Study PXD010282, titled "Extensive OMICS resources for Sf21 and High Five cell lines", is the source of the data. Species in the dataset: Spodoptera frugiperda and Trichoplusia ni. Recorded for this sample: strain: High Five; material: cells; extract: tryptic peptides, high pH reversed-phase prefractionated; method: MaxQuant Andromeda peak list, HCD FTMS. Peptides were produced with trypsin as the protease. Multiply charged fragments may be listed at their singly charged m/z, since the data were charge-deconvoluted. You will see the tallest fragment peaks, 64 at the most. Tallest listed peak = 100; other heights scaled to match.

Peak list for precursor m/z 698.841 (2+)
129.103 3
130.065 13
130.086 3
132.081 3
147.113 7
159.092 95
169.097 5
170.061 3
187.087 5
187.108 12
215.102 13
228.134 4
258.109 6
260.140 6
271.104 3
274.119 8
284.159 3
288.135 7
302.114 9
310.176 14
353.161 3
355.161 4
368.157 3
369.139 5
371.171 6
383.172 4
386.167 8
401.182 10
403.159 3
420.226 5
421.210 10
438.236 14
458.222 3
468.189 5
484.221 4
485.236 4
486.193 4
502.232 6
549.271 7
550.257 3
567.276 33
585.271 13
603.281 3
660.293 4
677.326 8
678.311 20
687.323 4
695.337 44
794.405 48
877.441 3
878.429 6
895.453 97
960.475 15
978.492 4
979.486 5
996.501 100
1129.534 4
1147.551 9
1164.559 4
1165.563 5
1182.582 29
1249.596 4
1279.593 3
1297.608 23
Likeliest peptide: VDWTTVQEQYK
Estimated confidence: very strong, 99%
Calculated mass: 1395.6670 Da | Share of listed intensity explained: 87%
Peak annotations:
* 129.103 = y_1-H2O
* 130.086 = y_1-NH3
* 147.113 = y_1
* 159.092 = imm(W)
* 187.108 = a_2
* 215.102 = b_2
* 228.134 = int(VQ)
* 258.109 = int(QE)
* 260.140 = int(WT-CO)
* 274.119 = int(DW-CO)
* 288.135 = int(WT)
* 302.114 = int(DW)
* 310.176 = y_2
* 368.157 = int(QEQ-H2O)
* 383.172 = b_3-H2O
* 386.167 = int(QEQ)
* 401.182 = b_3
* 403.159 = int(DWT)
* 420.226 = y_3-H2O
* 421.210 = y_3-NH3
* 438.236 = y_3
* 458.222 = int(TVQE)
* 484.221 = b_4-H2O
* 485.236 = int(VQEQ)
* 502.232 = b_4
* 549.271 = y_4-H2O
* 550.257 = y_4-NH3
* 567.276 = y_4
* 585.271 = b_5-H2O
* 603.281 = b_5
* 677.326 = y_5-H2O
* 678.311 = y_5-NH3
* 695.337 = y_5
* 794.405 = y_6
* 877.441 = y_7-H2O
* 878.429 = y_7-NH3
* 895.453 = y_7
* 978.492 = y_8-H2O
* 996.501 = y_8
* 1164.559 = y_9-H2O
* 1165.563 = y_9-NH3
* 1182.582 = y_9
* 1279.593 = y_10-H2O
* 1297.608 = y_10